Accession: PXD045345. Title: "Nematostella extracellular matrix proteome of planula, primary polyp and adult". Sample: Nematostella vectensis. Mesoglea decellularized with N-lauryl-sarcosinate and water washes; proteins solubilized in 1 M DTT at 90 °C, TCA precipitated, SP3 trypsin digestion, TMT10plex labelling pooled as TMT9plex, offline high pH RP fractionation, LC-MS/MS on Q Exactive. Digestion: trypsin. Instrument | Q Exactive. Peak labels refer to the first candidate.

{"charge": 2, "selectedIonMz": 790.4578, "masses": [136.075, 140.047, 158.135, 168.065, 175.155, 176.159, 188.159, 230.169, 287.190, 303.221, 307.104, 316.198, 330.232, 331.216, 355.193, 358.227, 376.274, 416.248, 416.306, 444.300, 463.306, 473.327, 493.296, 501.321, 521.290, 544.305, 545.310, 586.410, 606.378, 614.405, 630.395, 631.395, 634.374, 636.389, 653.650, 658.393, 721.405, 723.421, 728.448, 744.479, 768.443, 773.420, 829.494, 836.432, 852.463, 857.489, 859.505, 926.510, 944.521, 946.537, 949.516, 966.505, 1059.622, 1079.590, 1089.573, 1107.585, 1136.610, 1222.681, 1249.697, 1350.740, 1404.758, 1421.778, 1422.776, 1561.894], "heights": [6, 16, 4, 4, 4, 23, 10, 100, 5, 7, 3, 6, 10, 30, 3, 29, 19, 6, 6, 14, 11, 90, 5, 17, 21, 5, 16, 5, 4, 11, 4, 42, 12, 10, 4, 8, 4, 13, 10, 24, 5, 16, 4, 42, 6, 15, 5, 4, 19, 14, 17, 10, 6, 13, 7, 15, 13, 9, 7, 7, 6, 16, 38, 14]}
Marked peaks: 136.075 (imm. Y), 230.169 (tag ion), 303.221 (a1+), 331.216 (b1+), 376.274 (y1+), 416.306 (a2+), 444.300 (b2+), 473.327 (y2+), 501.321 (b3+), 586.410 (a4+), 614.405 (b4+), 636.389 (y3+), 723.421 (y4+), 728.448 (b5+), 829.494 (a6+), 852.463 (y5+), 857.489 (b6+), 926.510 (b7-H2O+), 944.521 (b7+), 966.505 (y6+), 1079.590 (y7+), 1089.573 (b8-H2O+), 1107.585 (b8+), 1136.610 (y8+), 1249.697 (y9+)
Ranked matches:
- [TMT6plex]-TIGLNESYPK[TMT6plex] (99%)
Chemical formula: C66[13C]8H120N14[15N]2O21; Calculated monoisotopic mass: 1578.9023 Da; Precursor mass error: -0.8 ppm; Share of listed intensity explained: 49%; Cleavages seen: 9 of 9; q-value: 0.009; Source protein: MARVEL domain-containing protein (NEMVEDRAFT_v1g232154, A7RRC6); Location: 2-11; Taxon: Nematostella vectensis; Measured neutral mass: 1578.901 Da